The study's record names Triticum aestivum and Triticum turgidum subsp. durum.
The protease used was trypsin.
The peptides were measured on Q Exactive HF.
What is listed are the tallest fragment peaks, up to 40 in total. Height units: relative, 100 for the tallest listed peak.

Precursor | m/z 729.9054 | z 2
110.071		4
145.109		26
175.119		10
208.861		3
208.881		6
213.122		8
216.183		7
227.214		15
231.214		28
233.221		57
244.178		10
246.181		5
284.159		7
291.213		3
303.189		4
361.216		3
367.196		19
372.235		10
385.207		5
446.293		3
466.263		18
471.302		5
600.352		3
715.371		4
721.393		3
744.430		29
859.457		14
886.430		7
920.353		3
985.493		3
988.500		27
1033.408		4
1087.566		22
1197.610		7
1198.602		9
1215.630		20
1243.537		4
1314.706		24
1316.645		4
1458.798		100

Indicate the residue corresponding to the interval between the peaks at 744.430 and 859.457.
Measured gap 115.027 versus residue mass 115.027: a match to aspartate (D).

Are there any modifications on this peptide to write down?
Yes, the peptide is modified: an iTRAQ 4-plex tag on the N-terminus.

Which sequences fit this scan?
[iTRAQ4plex]-VQVEDGNVLSVR - 0.99

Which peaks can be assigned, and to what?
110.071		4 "unknown"
145.109		26 "cleaved tag"
175.119		10 "y(1)"
208.861		3 "unknown"
208.881		6 "unknown"
213.122		8 "unknown"
216.183		7 "a(1)"
227.214		15 "unknown"
231.214		28 "unknown"
233.221		57 "unknown"
244.178		10 "b(1)"
246.181		5 "unknown"
284.159		7 "unknown"
291.213		3 "unknown"
303.189		4 "unknown"
361.216		3 "y(3)"
367.196		19 "unknown"
372.235		10 "b(2)"
385.207		5 "unknown"
446.293		3 "unknown"
466.263		18 "unknown"
471.302		5 "b(3)"
600.352		3 "b(4)"
715.371		4 "b(5)"
721.393		3 "parent-NH3²⁺"
744.430		29 "y(7)"
859.457		14 "y(8)"
886.430		7 "b(7)"
920.353		3 "unknown"
985.493		3 "b(8)"
988.500		27 "y(9)"
1033.408		4 "unknown"
1087.566		22 "y(10)"
1197.610		7 "y(11)-H2O"
1198.602		9 "y(11)-NH3"
1215.630		20 "y(11)"
1243.537		4 "unknown"
1314.706		24 "unknown"
1316.645		4 "unknown"
1458.798		100 "parent"

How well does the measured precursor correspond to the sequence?
theoretical_mz=729.9053; error=+0.2 ppm.

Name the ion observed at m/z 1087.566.
The ion y(10) accounts for m/z 1087.566: the last 10 residues (VEDGNVLSVR), charge 1+.